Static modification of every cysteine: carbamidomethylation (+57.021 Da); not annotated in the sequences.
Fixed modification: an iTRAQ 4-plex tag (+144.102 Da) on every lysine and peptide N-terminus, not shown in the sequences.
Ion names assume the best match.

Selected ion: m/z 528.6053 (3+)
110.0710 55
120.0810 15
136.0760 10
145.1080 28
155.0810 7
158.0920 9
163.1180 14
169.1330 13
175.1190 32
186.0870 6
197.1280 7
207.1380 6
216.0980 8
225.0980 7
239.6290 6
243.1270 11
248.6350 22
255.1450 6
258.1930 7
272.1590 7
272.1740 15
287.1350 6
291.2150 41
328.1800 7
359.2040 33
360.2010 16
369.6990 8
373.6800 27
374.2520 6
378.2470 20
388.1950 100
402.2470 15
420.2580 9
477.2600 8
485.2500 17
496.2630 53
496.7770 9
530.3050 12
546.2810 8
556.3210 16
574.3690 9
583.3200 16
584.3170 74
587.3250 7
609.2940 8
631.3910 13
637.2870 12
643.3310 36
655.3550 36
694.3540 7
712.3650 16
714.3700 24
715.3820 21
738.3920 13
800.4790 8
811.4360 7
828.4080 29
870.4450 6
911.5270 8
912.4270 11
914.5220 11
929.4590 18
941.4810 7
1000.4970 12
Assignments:
imm H 110.07
imm F 120.08
whole tag 145.11
y1-NH3 158.09
PV-CO internal 169.13
y1 175.12
NA internal 186.09
PV internal 197.13
TN internal 216.10
HS internal 225.10
y4-H2O++ 239.63
y4++ 248.64
y2-NH3 255.15
VAT internal 272.16
y2 272.17
ATN internal 287.14
y3 359.20
a3 360.20
b3 388.20
b4 485.25
y4 496.26
a5 556.32
b5 584.32
y5 643.33
b6 655.36
y6 714.37
b7-H2O 738.39
y7 828.41
b8 870.45
y8-NH3 912.43
y8 929.46
b9 941.48
y9 1000.50
Candidates:
- DGAPVATNAFHSPR | 99%
Chemical formula: C66[13C]3H106N21[15N]O21 | Calculated mass: 1582.7974 Da | Bonds covered: 11 of 13 | Protein: GPI-anchor transamidase component PIGS (Pigs, Q6PD26) | Taxon: Mus musculus

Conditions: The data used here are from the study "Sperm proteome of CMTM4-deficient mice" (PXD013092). The sample was sourced from Mus musculus. Sample conditions: material: sperm; itraq mix: Cmtm4 knockout and wild type. Proteins were digested with trypsin. Instrument | Q Exactive.